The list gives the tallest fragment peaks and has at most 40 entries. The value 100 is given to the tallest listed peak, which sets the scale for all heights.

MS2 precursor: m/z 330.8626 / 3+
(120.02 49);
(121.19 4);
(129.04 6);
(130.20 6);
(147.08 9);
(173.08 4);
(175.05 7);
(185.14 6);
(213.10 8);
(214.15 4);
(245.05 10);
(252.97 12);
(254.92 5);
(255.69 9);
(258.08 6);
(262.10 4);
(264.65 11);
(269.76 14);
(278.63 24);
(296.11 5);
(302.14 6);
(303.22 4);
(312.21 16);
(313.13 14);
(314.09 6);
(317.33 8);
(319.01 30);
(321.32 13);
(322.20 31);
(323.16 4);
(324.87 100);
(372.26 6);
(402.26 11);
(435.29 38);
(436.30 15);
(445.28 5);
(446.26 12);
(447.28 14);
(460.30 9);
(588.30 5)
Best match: TKQPTIFR (very high, 98%)
PTMs: none
Precursor mass error: +0.2 ppm
Cleavages seen: 5 of 7
Source protein: Isoleucine--tRNA ligase (ileS, A0A7V9Z528)
Order not fixed by the main ion series: K2-Q3, P4-T5
What each peak is: precursor-18(3+) at 324.87, immonium F at 120.02, y3 at 435.29, y2 at 322.20, b5(2+) at 278.63, y3 13C at 436.30, b5-18(2+) at 269.76, b2-17 at 213.10, y5(2+) at 317.33, y1 at 175.05, y7(2+) at 445.28

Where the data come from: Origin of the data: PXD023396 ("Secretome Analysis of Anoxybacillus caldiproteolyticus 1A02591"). The analysed material came from Thermaerobacillus caldiproteolyticus. Sample details: strain: 1A02591; material: culture supernatant (secretome); medium: casein medium (0.3% casein, 0.2% yeast extract, artificial seawater, pH 7.5); time: 12 h growth at 55°C; extract: TCA/acetone precipitated proteins, trypsin digest; genome: JAEILW000000000. Digestion was done with trypsin. Setup: LTQ Orbitrap Elite, CID. MS2 resolution: low (0.5 m/z tolerance).